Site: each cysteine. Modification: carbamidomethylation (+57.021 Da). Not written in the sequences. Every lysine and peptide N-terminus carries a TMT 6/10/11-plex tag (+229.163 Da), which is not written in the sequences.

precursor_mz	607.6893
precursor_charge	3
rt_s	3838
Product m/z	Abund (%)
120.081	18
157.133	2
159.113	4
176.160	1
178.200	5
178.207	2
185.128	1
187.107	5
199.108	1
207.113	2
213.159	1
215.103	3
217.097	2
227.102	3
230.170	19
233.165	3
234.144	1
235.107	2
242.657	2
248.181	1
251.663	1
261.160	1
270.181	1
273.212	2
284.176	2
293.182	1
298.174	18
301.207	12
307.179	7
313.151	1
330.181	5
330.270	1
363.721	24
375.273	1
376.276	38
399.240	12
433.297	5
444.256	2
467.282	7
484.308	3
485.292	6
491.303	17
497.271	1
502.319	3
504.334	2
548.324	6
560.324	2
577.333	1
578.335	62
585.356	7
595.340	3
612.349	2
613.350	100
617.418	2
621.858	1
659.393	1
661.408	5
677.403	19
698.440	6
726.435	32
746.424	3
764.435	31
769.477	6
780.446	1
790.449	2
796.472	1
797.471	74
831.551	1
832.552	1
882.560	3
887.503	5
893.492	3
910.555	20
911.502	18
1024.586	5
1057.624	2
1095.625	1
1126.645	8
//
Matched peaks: {"120.081": "immonium F", "157.133": "internal LA-28", "159.113": "internal SV-28", "185.128": "internal LA", "187.107": "internal SV", "207.113": "internal FS-28", "217.097": "internal FS-18", "230.170": "whole tag", "233.165": "internal LF-28", "235.107": "internal FS", "261.160": "internal LF", "273.212": "a1", "301.207": "b1", "313.151": "internal PSQ", "376.276": "y1", "467.282": "b3-18", "485.292": "b3", "491.303": "y2", "497.271": "internal PSQLA", "560.324": "y3-18", "578.335": "y3", "585.356": "a4", "595.340": "b4-18", "613.350": "b4", "659.393": "y4-18", "677.403": "y4", "698.440": "a5", "726.435": "b5", "746.424": "y5-18", "764.435": "y5", "769.477": "a6", "780.446": "b6-17", "797.471": "b6", "882.560": "a7", "893.492": "y6-18", "910.555": "b7", "911.502": "y6", "1024.586": "y7", "1057.624": "b8", "1095.625": "y8", "1126.645": "b9-18"}
Best match: APSQLALFSVSDK - 0.99
Modifications: only the fixed ones | Theoretical neutral mass: 1820.0449 Da | Precursor error: +0.6 ppm | Share of listed intensity explained: 80% | From protein: Bifunctional purine biosynthesis protein ATIC (Atic, Q9CWJ9) | Location: 2-14 | Taxon: Mus musculus | Measured neutral mass: 1820.046 Da | Stretches of unproven order: P2-S3

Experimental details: The origin of the sample is Mus musculus. Sample details: run type: fraction series; material: liver; genotype: Hlcs floxed; time: 24 h fasted; tmt mix: eGFP-injected control and iCre-injected Hlcs liver knockout; fraction: 11. Digestion protease: trypsin. Precursors were fragmented using HCD; instrument: Orbitrap Fusion Lumos.